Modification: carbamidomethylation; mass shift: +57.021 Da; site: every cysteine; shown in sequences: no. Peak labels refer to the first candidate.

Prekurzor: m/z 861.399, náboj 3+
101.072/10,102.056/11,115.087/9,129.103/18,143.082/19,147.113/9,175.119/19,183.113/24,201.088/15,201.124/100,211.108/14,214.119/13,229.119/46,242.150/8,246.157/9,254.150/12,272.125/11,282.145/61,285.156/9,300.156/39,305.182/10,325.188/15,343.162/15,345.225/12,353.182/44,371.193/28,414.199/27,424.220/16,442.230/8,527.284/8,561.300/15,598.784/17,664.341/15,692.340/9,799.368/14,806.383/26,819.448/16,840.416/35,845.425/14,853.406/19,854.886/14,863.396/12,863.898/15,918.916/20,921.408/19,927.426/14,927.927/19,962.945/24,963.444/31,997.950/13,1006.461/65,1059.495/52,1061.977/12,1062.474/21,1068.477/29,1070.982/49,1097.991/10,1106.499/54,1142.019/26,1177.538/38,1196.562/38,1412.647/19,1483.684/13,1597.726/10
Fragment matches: 175.119 y1 | 246.157 y2 | 345.225 y3 | 561.300 y5 | 692.340 y6 | 806.383 y7 | 921.408 y8 | 1068.477 y9 | 1196.562 y10 | 1412.647 y12 | 1483.684 y13 | 1597.726 y14 | 799.368 y14^2 | 863.396 y15^2 | 927.426 y16^2 | 962.945 y17^2 | 1006.461 y18^2 | 1070.982 y19^2 | 1106.499 y20^2 | 1142.019 y21^2 | 1177.538 y22^2 | 229.119 b2 | 300.156 b3 | 371.193 b4 | 442.230 b5 | 854.886 y15-17^2 | 918.916 y16-17^2 | 997.950 y18-17^2 | 1061.977 y19-18^2 | 1062.474 y19-17^2 | 1097.991 y20-17^2 | 211.108 b2-18 | 282.145 b3-18 | 353.182 b4-18 | 424.220 b5-18 | 102.056 a1 | 201.124 a2 | 115.087 int(AA-28) | 143.082 int(AA) | 201.088 int(AE) | 214.119 int(AAA) | 242.150 int(VAA) | 272.125 int(AAE) | 343.162 int(AAAE) | 101.072 immonium Q | 863.898 y15^2 M+1 | 927.927 y16^2 M+1 | 963.444 y17^2 M+1
Assignment: EVAAAESAQQNASEKFDNMSEVAR (0.99)
Bonds covered: 20 of 23; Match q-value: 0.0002; Residues whose order the peaks leave open: E1-V2, S13-E14, S20-E21

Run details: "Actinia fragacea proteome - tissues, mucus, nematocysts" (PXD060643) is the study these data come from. The sample derives from Actinia fragacea. Sample details: extract: SDT buffer protein extract, trypsin digest. The protein sample was treated with trypsin for digestion. MS instrument: Q Exactive HF | fragmentation: HCD.